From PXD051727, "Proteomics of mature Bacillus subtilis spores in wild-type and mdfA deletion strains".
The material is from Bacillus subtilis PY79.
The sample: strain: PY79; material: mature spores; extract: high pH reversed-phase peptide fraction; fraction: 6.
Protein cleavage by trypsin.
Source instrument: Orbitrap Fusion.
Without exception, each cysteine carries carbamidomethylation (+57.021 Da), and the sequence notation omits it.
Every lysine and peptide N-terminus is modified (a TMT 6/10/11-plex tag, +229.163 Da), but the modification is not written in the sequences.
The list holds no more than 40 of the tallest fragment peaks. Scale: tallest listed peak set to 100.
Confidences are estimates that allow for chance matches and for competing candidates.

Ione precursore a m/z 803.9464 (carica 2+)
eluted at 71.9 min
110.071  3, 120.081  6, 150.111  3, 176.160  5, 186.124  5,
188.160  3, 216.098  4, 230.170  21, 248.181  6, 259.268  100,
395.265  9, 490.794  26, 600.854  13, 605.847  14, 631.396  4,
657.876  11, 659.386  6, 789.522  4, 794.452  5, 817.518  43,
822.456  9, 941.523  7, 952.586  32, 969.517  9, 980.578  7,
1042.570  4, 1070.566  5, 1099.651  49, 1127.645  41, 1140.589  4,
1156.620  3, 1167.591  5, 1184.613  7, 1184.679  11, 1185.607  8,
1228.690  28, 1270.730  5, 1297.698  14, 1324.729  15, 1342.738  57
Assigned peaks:
120.08: immonium F
230.17: whole tag
490.79: b_4++
605.85: b_6-H2O++
789.52: a_3
817.52: b_3
952.59: a_4
980.58: b_4
1099.65: a_5
1127.65: b_5
1228.69: b_6
1324.73: b_7-H2O
1342.74: b_7
Hits:
- TKEYFTNVF, probability 0.98
PTMs: only the fixed ones
Elemental formula: C71[13C]8H117N13[15N]2O20
Error: -1.6 ppm
Explained intensity: 56%
Backbone bonds with an ion: 5 of 8
From protein: Cysteine desulfurase SufS (sufS, O32164)
Taxon: Bacillus subtilis
Neutral mass: 1605.878 Da
Residues whose order the peaks leave open: T1-E3, V8-F9